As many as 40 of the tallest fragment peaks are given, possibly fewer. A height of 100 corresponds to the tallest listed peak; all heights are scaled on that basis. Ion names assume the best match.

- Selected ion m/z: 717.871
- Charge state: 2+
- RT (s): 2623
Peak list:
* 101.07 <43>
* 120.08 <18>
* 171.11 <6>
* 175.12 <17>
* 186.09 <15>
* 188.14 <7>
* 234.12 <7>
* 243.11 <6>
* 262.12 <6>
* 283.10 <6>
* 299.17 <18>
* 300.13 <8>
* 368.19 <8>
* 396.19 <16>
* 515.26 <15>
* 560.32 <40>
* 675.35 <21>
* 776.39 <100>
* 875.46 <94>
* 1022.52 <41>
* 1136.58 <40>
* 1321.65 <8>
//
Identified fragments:
175.12: y1
560.32: y5
675.35: y6
776.39: y7
875.46: y8
1022.52: y9
1321.65: y12
171.11: b2
299.17: b3
396.19: b4-NH3
186.09: internal GQ
234.12: internal NF-CO
243.11: internal QN
262.12: internal NF
300.13: internal GQN
101.07: Q immonium
120.08: F immonium
Peptide: LGQNFVTDANTVR (confident, 99%)
PTMs: none; Chemical formula: C61H99N19O21; Backbone bonds with an ion: 9 of 12; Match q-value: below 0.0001; Observed mass: 1433.727 Da; Stretches of unproven order: A9-V12

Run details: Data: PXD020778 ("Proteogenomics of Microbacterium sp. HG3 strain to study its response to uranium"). This sample is of Microbacterium sp. origin. Sample conditions: strain: HG3. Protein cleavage by trypsin. MS used: Q Exactive HF.